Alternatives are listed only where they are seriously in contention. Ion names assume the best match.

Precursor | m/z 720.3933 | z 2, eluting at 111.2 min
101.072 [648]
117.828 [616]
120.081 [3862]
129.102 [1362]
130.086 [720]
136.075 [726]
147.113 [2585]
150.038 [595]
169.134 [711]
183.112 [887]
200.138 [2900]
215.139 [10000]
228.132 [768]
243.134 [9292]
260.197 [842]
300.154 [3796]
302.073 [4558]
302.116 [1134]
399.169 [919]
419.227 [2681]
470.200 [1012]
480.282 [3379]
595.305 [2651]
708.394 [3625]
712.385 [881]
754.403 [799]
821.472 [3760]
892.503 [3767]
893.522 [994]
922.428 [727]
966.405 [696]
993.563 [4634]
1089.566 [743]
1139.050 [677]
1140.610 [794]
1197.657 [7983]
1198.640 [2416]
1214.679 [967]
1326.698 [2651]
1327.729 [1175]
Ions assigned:
| m/z | ion |
|---|---|
| 147.113 | y(1) |
| 260.197 | y(2) |
| 480.282 | y(4) |
| 595.305 | y(5) |
| 708.394 | y(6) |
| 821.472 | y(7) |
| 892.503 | y(8) |
| 993.563 | y(9) |
| 1197.657 | y(11) |
| 1326.698 | y(12) |
| 243.134 | b(2) |
| 300.154 | b(3) |
| 129.102 | y(1)-H2O |
| 130.086 | y(1)-NH3 |
| 215.139 | a(2) |
| 120.081 | imm. F |
| 136.075 | imm. Y |
Peptide call: IEGFTALLDGYIK
Confidence in the match: almost certain, 99%
Other candidates: none
Mods: none
Elemental formula: C68H106N14O20
Theoretical neutral mass: 1438.7708 Da
Precursor error: +0.9 ppm
Intensity explained: 70%
Stretches of unproven order: G10-Y11

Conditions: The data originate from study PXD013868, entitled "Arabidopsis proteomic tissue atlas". Taxon: Arabidopsis thaliana. Recorded for this sample: strain: Columbia-0; genotype: wild type. The protease here was trypsin. Run on Q Exactive HF, fragmented with HCD.